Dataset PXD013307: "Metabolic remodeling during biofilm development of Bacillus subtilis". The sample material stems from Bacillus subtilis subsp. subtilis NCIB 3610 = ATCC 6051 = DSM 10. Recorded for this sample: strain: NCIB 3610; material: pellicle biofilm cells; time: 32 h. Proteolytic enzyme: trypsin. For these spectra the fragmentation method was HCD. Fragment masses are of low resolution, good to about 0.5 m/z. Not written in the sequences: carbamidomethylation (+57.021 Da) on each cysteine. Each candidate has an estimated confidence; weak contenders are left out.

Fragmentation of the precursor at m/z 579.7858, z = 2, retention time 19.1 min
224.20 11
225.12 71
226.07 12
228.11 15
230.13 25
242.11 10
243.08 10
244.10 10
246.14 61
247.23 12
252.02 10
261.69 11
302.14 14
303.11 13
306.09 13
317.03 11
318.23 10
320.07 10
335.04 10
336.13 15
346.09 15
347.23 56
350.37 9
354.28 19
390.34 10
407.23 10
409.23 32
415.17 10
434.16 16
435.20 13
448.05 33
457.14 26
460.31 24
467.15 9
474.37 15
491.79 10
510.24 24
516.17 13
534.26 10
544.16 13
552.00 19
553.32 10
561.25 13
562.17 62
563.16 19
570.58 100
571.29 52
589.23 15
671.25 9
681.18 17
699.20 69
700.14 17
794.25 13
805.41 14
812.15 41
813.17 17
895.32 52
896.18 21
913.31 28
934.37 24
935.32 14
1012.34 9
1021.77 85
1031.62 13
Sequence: HSESEEITVK
Est. probability: 0.99
Lower-ranked matches: nothing close
Molecular formula: C48H79N13O20
Error: +0.5 ppm
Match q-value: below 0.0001
Source protein: Signal transduction histidine-protein kinase/phosphatase DegS (degS, P13799)
Position in protein: 308-317
Organism: Bacillus subtilis
Order not fixed by the main ion series: S4-E5
Assigned peaks:
b2	225.12
y2-H2O	228.11
y2	246.14
b3-H2O	336.13
y3	347.23
b3	354.28
y4	460.31
p-H2O++	570.58
y5	589.23
b6-H2O	681.18
b6	699.20
b6 isotope	700.14
b7-H2O	794.25
y7	805.41
b7	812.15
b7 isotope	813.17
b8-H2O	895.32
b8-H2O isotope	896.18
b8	913.31
y8	934.37
y8 isotope	935.32
b9	1012.34
y9	1021.77